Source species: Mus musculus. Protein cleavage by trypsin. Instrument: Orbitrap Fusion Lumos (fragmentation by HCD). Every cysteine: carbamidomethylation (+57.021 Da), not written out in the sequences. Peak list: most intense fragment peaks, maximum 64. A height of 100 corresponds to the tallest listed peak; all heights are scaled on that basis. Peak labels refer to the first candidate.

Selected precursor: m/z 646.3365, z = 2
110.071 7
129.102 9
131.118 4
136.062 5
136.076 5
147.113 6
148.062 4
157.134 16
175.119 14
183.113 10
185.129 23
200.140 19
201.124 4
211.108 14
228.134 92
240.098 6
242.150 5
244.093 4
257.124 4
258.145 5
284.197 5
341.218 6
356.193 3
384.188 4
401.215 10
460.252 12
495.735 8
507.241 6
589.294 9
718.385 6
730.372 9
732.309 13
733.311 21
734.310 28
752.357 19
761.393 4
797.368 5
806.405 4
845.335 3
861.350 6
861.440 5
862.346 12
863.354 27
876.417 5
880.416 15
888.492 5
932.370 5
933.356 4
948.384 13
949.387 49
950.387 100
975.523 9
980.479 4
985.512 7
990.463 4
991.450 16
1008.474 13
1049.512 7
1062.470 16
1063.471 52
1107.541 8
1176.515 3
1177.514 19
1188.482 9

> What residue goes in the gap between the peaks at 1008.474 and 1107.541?
The separation is 99.067, consistent with valine (V) at residue mass 99.068.

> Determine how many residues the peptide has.
The peptide is 11 residues long.

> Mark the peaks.
185.129 b2, 752.357 y6, 157.134 a2, 991.450 y8-NH3, 880.416 y7, 1008.474 y8, 460.252 y4, 129.102 y1-H2O, 589.294 y5, 1107.541 y9, 495.735 y8-H2O++, 147.113 y1, 136.076 imm. Y, 284.197 b3, 258.145 y2-NH3, 990.463 y8-H2O

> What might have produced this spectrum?
ALVQQYEGQQK
Chance of being right: 0.99
Runners-up: n/a

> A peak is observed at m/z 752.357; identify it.
You are looking at y6 at m/z 752.357, which corresponds to the last 6 residues (YEGQQK), charge 1+.

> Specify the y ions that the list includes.
y1, y4, y5, y6, y7, y8 and y9.

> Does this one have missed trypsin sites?
None.

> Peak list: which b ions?
b2 and b3.